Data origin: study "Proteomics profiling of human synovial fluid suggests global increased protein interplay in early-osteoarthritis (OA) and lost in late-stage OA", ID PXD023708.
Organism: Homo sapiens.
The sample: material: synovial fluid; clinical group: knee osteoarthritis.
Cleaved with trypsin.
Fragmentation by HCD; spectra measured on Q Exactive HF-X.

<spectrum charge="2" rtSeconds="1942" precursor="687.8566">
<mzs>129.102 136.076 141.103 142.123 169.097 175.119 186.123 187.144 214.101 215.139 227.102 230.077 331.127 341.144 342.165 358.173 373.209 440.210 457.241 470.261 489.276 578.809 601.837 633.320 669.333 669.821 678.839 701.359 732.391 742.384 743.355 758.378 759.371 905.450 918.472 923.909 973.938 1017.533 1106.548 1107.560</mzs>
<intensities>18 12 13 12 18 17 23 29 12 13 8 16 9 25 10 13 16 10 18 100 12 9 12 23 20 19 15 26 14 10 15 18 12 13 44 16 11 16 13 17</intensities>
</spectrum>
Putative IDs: {"GDK[Carbamidomethyl]VWVYPPEK": "35%", "[Carbamidomethyl]-GDKVWVYPPEK": "35%", "GD[Carbamidomethyl]KVWVYPPEK": "5%"}
Positional isomers that this scan does not fully resolve.
Neutral mass: 1373.699 Da
Explained peaks (first sequence): y1-H2O at 129.10 | imm(Y) at 136.08 | PE internal at 227.10 | b3-NH3 at 341.14 | b3 at 358.17 | y3 at 373.21 | b4-NH3 at 440.21 | b4 at 457.24 | y4 at 470.26 | y9++ at 601.84 | y5 at 633.32 | precursor-H2O++ at 678.84 | y6 at 732.39 | b6 at 742.38 | b7 at 905.45 | y7 at 918.47 | y8 at 1017.53